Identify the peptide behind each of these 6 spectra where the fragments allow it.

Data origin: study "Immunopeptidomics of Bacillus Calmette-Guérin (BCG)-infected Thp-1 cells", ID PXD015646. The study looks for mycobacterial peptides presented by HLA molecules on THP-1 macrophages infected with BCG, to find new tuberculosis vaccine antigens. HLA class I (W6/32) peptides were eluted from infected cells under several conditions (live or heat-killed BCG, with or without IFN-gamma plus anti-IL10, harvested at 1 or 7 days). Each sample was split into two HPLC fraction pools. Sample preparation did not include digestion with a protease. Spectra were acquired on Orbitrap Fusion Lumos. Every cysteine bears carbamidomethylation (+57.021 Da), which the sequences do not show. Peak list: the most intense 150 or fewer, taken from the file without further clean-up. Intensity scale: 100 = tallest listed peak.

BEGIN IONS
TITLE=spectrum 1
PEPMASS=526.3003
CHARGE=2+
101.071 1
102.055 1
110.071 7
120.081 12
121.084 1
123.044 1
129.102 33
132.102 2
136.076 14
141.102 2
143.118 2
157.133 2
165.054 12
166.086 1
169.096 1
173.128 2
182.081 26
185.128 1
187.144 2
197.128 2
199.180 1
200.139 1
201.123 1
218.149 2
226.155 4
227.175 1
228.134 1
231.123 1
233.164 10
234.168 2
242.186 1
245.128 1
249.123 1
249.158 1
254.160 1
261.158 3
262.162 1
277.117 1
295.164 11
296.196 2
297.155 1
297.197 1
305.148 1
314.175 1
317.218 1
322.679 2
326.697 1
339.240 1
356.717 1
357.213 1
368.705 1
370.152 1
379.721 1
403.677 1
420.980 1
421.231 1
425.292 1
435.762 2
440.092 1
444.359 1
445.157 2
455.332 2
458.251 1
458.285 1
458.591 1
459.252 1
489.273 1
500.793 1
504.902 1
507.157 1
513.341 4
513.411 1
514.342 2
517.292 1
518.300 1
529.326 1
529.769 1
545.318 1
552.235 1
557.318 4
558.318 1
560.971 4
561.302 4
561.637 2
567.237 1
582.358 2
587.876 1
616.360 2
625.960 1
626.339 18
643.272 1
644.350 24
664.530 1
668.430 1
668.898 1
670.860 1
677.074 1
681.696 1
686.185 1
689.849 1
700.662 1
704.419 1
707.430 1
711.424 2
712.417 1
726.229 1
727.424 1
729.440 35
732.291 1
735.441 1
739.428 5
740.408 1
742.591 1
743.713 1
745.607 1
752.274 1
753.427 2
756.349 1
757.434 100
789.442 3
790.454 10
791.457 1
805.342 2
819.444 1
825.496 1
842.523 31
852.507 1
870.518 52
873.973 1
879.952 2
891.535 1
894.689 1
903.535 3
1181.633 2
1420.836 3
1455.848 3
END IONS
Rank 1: RPFGVSLLY (prob. 0.90)
Modified residues: none
Matched intensity: 63%
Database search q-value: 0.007
Residues whose order the peaks leave open: R1-P2, F3-G4
Ion assignments:
- b7+, 757.434
- b8+, 870.518
- a7+, 729.440
- a8+, 842.523
- y1+, 182.081
- b6+, 644.350
- b6-H2O+, 626.339
- Y immonium, 136.076
- F immonium, 120.081
- y2+, 295.164
- b7-H2O+, 739.428
- b5+, 557.318
- a6+, 616.360
- b6++, 322.679
- b8++, 435.762
- internal SL-CO, 173.128
- b4+, 458.251
- internal SL, 201.123
- F immonium isotope, 121.084
- internal LL-CO, 199.180
- b7-NH3+, 740.408
- b8-H2O+, 852.507
- prec-H2O++, 517.292
- internal LL, 227.175
- b5+ isotope, 558.318
- a5+, 529.326
- internal PF, 245.128
- b2+, 254.160
- internal GVSL, 357.213
- b4+ isotope, 459.252

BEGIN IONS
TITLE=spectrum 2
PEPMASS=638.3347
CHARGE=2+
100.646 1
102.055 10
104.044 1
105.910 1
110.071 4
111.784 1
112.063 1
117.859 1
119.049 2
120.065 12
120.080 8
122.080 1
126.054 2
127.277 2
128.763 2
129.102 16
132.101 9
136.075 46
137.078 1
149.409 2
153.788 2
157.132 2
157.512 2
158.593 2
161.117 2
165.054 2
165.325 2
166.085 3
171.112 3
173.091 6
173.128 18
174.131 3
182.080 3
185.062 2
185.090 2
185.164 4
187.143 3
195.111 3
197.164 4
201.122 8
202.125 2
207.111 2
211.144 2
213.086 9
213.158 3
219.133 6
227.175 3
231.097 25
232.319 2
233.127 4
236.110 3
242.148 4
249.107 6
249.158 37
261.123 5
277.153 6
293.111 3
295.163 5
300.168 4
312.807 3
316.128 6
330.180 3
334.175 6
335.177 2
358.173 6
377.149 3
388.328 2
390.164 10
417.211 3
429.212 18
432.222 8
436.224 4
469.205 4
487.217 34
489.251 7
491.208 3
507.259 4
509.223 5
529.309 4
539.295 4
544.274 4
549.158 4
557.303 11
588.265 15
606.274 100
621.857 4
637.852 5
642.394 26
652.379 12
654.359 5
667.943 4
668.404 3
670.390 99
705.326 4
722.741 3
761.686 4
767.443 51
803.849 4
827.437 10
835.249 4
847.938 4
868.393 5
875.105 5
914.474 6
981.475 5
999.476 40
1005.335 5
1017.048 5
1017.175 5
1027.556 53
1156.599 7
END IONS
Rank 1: KLWEIPPYET (prob. 0.95)
Modified residues: none
Matched intensity: 60%
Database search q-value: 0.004
Residues whose order the peaks leave open: K1-E4, P7-Y8
Ion assignments:
- y5+, 606.274
- b5+, 670.390
- b8+, 1027.556
- b6+, 767.443
- Y immonium, 136.075
- internal PPYE, 487.217
- a5+, 642.394
- y2-H2O+, 231.097
- internal LWE, 429.212
- y5-H2O+, 588.265
- b5-H2O+, 652.379
- y1+, 120.065
- b4+, 557.303
- y1-H2O+, 102.055
- internal PYE, 390.164
- b9+, 1156.599
- internal PPY, 358.173
- y2+, 249.107
- internal WE, 316.128
- internal PY, 261.123
- y4+, 509.223
- a4+, 529.309
- internal LW, 300.168
- internal PY-CO, 233.127
- b4-H2O+, 539.295
- internal YE, 293.111
- y4-H2O+, 491.208
- internal PP, 195.111
- internal IP, 211.144
- Y immonium isotope, 137.078

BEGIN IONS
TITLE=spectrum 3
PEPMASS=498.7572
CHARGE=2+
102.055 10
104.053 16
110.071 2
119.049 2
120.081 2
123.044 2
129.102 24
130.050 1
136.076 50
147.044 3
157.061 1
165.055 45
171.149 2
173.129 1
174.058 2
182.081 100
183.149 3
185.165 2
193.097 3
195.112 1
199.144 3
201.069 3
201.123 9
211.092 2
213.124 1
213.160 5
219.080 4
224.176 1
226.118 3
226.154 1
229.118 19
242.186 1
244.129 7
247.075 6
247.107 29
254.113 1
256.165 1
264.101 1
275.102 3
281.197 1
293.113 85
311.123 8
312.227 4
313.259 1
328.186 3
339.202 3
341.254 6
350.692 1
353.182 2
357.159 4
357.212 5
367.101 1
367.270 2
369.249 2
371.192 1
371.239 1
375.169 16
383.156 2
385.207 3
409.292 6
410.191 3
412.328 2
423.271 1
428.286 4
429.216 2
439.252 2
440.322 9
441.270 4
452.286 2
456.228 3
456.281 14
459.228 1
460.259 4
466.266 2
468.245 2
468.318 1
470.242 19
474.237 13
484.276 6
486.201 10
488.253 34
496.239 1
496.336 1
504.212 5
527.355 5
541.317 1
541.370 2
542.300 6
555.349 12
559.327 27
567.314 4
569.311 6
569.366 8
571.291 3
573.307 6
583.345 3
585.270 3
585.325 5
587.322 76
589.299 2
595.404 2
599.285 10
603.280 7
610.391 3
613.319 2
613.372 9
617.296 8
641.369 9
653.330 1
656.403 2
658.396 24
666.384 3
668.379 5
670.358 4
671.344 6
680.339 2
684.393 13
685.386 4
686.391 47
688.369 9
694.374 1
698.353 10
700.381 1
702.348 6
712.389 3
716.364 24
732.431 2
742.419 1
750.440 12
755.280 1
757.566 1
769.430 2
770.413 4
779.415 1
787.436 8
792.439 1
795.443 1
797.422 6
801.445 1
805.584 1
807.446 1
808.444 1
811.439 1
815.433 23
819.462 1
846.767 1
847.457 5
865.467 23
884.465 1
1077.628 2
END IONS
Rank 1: MDKLVVEY (prob. 0.95)
Modified residues: none
Matched intensity: 62%
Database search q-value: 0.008
Residues whose order the peaks leave open: none
Ion assignments:
- y1+, 182.081
- y2-H2O+, 293.113
- b5+, 587.322
- Y immonium, 136.076
- b6+, 686.391
- b4+, 488.253
- a5+, 559.327
- a6+, 658.396
- b7+, 815.433
- y7+, 865.467
- internal VE, 229.118
- b4-H2O+, 470.242
- b3+, 375.169
- M immonium, 104.053
- internal DKLV, 456.281
- y6+, 750.440
- E immonium, 102.055
- internal VE-CO, 201.123
- internal KLVV, 440.322
- y2+, 311.123
- a7+, 787.436
- internal DK, 244.129
- b5-H2O+, 569.311
- b2+, 247.075
- b7-H2O+, 797.422
- internal KLV, 341.254
- internal LV, 213.160
- y7-H2O+, 847.457
- internal DKL, 357.212
- b6-H2O+, 668.379
- b3-H2O+, 357.159
- internal LVVE, 441.270
- internal LVV, 312.227
- a2+, 219.080
- a4+, 460.259
- internal VV, 199.144
- y3+, 410.191
- internal VVE, 328.186
- internal LV-CO, 185.165
- y6-H2O+, 732.431
- internal VV-CO, 171.149
- internal KL, 242.186

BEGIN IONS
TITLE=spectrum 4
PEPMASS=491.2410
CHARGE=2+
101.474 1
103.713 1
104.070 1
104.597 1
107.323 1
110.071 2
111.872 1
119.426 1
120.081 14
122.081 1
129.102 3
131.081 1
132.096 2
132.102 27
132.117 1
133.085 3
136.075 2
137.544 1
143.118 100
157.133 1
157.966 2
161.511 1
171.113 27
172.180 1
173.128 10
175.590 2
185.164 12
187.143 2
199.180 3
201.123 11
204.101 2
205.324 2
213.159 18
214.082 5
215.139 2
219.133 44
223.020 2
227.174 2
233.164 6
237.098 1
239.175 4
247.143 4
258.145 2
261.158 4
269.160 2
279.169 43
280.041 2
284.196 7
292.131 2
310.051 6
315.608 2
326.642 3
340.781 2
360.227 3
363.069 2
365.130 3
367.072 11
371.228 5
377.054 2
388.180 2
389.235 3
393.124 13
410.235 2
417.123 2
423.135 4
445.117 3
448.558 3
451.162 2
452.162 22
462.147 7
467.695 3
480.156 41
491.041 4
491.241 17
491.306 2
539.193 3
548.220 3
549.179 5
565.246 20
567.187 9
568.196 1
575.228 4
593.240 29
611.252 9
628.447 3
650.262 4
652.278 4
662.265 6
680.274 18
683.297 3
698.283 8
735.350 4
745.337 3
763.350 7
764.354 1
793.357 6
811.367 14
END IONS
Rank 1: unassigned

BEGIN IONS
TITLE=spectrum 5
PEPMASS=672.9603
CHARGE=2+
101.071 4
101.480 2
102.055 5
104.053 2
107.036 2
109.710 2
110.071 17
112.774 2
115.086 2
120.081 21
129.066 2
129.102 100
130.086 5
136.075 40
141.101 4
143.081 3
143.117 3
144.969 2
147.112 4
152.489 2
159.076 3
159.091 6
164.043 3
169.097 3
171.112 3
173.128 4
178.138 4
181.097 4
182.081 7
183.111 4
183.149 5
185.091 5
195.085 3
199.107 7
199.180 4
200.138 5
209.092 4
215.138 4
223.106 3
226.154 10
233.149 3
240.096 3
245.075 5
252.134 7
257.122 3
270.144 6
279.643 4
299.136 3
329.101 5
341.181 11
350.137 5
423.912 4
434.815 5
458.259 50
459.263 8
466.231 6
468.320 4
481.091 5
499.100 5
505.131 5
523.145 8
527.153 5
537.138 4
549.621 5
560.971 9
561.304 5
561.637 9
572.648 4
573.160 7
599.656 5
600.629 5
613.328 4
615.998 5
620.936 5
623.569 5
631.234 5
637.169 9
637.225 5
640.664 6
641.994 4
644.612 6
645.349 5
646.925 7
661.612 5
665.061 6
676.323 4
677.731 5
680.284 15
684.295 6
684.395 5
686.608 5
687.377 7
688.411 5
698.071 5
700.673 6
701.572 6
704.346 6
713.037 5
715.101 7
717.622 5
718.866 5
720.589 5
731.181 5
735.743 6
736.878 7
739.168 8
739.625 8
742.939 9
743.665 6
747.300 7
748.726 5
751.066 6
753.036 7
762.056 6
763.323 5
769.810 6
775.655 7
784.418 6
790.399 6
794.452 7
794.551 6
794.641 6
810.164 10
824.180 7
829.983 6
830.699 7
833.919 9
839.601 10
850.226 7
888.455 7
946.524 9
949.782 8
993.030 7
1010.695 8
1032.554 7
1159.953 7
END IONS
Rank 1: no reliable match

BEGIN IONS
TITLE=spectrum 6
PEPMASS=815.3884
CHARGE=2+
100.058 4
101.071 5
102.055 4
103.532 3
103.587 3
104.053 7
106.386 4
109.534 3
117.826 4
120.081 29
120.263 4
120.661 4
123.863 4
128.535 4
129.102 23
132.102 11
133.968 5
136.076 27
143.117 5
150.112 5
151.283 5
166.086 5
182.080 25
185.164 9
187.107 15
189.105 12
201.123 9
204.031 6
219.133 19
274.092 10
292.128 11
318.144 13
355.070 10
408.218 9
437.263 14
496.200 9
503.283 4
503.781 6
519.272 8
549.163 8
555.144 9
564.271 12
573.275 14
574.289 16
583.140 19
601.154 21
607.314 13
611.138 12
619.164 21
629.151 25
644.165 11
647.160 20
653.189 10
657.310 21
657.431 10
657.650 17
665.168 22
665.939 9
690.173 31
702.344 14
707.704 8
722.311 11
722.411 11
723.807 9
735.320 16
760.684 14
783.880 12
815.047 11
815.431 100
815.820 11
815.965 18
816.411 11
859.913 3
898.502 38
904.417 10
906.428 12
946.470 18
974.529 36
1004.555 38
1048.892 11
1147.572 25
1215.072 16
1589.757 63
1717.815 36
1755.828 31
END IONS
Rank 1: none found